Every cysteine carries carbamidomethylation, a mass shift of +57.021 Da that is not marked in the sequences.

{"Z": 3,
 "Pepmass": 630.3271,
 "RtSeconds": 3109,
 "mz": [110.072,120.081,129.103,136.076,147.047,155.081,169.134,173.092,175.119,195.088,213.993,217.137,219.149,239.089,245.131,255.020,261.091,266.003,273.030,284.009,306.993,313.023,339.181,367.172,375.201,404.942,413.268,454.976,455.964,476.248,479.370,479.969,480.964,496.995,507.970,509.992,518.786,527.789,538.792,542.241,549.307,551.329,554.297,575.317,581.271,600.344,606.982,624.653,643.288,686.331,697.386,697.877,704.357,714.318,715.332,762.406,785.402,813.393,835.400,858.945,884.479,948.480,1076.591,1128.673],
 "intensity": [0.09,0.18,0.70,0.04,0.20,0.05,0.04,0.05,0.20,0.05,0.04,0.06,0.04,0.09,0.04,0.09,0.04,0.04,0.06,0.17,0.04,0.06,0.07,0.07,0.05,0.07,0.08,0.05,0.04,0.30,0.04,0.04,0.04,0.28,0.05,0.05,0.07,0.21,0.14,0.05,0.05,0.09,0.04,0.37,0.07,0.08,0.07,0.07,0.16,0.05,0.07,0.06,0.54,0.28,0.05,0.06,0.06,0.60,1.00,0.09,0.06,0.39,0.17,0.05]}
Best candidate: ATGHEFAVKIMEVTAER
P(correct): 99%
PTMs: none
Chemical formula: C82H133N23O26S
Monoisotopic mass: 1887.9513 Da
Bonds covered: 13 of 16
Source protein: Phosphorylase b kinase gamma catalytic chain, liver/testis isoform (PHKG2, P15735)
Protein positions: 45-61
Order taken from the database: A1-T2, G3-H4, A15-E16
Fragment annotation: 110.07 Imm-H | 120.08 Imm-F | 155.08 b2-H2O | 173.09 b2 | 175.12 y1 | 195.09 int GH | 217.14 int IM-CO | 245.13 int IM | 261.09 int ME | 339.18 a4 | 367.17 b4 | 375.20 y3 | 476.25 y4 | 518.79 b10-H2O++ | 527.79 b10++ | 538.79 y9++ | 575.32 y5 | 624.65 precursor-NH3+++ | 643.29 b6 | 686.33 a7 | 697.39 y12++ | 704.36 y6 | 714.32 b7 | 785.40 a8 | 813.39 b8 | 835.40 y7 | 858.95 y15++ | 948.48 y8 | 1076.59 y9

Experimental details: The sample under study is from Homo sapiens. Enzymatic digestion was performed using trypsin. Fragmentation was carried out by HCD.